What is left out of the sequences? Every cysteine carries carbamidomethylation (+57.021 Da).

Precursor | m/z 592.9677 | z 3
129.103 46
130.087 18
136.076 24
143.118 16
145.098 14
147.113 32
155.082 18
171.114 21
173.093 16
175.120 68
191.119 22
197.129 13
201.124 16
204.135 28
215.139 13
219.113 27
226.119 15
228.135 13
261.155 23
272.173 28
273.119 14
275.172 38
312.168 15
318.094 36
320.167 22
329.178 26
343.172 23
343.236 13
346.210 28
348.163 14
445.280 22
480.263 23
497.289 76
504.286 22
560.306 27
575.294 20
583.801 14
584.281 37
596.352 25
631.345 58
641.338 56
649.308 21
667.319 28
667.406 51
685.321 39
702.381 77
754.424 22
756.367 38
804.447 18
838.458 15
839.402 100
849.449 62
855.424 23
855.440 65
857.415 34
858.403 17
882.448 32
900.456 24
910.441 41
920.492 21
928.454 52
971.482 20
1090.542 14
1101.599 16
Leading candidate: RGEPGSTATAFAADVAAGK
Posterior probability: 0.99
Monoisotopic mass: 1775.8802 Da
Precursor mass error: +0.6 ppm
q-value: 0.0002
Order not shown by the fragments: R1-E3, P4-S6, T7-A8
Fragment annotation:
129.103 46 y1-H2O
130.087 18 y1-NH3
136.076 24 unassigned
143.118 16 int(VA-CO)
145.098 14 int(TA-CO)
147.113 32 y1
155.082 18 int(PG)
171.114 21 int(VA)
173.093 16 int(TA)
175.120 68 unassigned
191.119 22 int(AF-CO)
197.129 13 unassigned
201.124 16 unassigned
204.135 28 y2
215.139 13 unassigned
219.113 27 int(AF)
226.119 15 unassigned
228.135 13 unassigned
261.155 23 unassigned
272.173 28 unassigned
273.119 14 unassigned
275.172 38 y3
312.168 15 unassigned
318.094 36 unassigned
320.167 22 unassigned
329.178 26 unassigned
343.172 23 b3
343.236 13 unassigned
346.210 28 y4
348.163 14 unassigned
445.280 22 y5
480.263 23 unassigned
497.289 76 unassigned
504.286 22 unassigned
560.306 27 y6
575.294 20 unassigned
583.801 14 unassigned
584.281 37 b6
596.352 25 unassigned
631.345 58 y7
641.338 56 unassigned
649.308 21 unassigned
667.319 28 b7-H2O
667.406 51 unassigned
685.321 39 unassigned
702.381 77 y8
754.424 22 unassigned
756.367 38 b8
804.447 18 unassigned
838.458 15 unassigned
839.402 100 b9-H2O
849.449 62 y9
855.424 23 unassigned
855.440 65 unassigned
857.415 34 b9
858.403 17 unassigned
882.448 32 unassigned
900.456 24 a10
910.441 41 b10-H2O
920.492 21 y10
928.454 52 b10
971.482 20 unassigned
1090.542 14 unassigned
1101.599 16 unassigned

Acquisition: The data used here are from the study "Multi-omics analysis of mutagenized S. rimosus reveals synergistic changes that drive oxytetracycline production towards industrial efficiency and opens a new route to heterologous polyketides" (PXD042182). The sample was sourced from Streptomyces rimosus subsp. rimosus. Enzyme used for proteolysis: trypsin. Instrument for these spectra: Q Exactive HF. The peak lists were processed by MaxQuant, which moves fragments of known charge to their 1+ m/z.